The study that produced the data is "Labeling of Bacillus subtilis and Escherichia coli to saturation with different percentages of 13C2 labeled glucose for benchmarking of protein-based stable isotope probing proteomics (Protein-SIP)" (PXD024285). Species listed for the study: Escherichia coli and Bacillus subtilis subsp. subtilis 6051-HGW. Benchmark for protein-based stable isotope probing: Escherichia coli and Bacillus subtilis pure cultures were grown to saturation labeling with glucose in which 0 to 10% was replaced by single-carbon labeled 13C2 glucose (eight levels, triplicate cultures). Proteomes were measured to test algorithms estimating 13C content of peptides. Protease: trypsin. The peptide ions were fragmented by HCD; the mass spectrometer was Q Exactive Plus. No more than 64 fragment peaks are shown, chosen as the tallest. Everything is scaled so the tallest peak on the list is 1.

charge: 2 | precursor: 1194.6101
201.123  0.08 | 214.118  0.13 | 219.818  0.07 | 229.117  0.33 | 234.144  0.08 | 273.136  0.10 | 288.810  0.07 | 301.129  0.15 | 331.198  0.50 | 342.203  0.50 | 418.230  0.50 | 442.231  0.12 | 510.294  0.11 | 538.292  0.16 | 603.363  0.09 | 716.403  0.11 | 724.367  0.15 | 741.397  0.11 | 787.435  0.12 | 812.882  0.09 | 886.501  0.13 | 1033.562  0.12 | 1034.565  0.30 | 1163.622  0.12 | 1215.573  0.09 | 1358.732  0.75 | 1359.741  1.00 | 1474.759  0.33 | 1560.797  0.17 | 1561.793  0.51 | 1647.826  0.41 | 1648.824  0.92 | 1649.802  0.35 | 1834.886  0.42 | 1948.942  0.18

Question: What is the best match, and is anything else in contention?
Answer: IDIVNWSSDPVEFVANALSPSK
Confidence: almost certain

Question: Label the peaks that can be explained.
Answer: 201.123 a_2; 214.118 VN internal; 229.117 b_2; 234.144 y_2; 273.136 NW-CO internal; 301.129 NW internal; 331.198 y_3; 342.203 b_3; 418.230 y_4; 442.231 DIVN internal; 538.292 b_5-NH3; 716.403 y_7; 724.367 b_6-NH3; 741.397 b_6; 787.435 y_8; 886.501 y_9; 1033.562 y_10; 1358.732 y_13; 1359.741 y_13 isotope; 1560.797 y_15; 1647.826 y_16

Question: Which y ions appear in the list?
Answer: y2, y3, y4, y7, y8, y9, y10, y13, y15 and y16.